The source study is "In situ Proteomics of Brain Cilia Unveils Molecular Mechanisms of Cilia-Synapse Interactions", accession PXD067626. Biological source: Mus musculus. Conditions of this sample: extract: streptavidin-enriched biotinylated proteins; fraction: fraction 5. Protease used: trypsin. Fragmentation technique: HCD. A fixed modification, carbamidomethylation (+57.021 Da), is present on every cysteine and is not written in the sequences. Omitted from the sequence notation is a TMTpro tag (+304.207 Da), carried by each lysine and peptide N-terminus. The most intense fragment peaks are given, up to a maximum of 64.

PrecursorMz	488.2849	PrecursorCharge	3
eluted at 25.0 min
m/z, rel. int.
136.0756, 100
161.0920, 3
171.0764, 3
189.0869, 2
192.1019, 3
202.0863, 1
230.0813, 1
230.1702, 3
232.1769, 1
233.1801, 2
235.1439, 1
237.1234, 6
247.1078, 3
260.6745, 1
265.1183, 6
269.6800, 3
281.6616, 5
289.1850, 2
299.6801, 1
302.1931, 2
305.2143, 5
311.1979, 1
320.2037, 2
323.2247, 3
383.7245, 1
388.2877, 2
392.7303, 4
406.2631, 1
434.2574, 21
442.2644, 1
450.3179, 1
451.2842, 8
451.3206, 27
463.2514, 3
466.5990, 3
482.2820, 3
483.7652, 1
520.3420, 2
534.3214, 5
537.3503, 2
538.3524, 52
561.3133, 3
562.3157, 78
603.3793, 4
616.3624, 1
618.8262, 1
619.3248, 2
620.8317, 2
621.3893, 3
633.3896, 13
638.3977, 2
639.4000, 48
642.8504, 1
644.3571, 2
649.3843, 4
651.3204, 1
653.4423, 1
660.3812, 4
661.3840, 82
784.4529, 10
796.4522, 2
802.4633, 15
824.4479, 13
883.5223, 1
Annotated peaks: 451.3206 [y1]; 538.3524 [y2]; 269.6800 [y2++]; 639.4000 [y3]; 320.2037 [y3++]; 802.4633 [y4]; 434.2574 [b1]; 562.3157 [b2]; 661.3840 [b3]; 824.4479 [b4]; 520.3420 [y2-H2O]; 260.6745 [y2-H2O++]; 621.3893 [y3-H2O]; 311.1979 [y3-H2O++]; 784.4529 [y4-H2O]; 392.7303 [y4-H2O++]; 883.5223 [y5-H2O]; 442.2644 [y5-H2O++]; 644.3571 [b3-NH3]; 406.2631 [a1]; 534.3214 [a2]; 633.3896 [a3]; 796.4522 [a4]; 482.2820 [precursor-H2O+++]; 161.0920 [internal-TS-CO]; 171.0764 [internal-TS-H2O]; 189.0869 [internal-TS]; 237.1234 [internal-YT-CO]; 247.1078 [internal-YT-H2O]; 265.1183 [internal-YT]; 136.0756 [immonium Y]; 305.2143 [tag ion]
First choice: EQVYTSK (99%)
Calculated monoisotopic mass: 1461.8324 Da
Error: +0.3 ppm
Intensity explained: 87%
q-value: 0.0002
Protein: Plexin-A4 (Plxna4, Q80UG2)
Protein positions: 272-278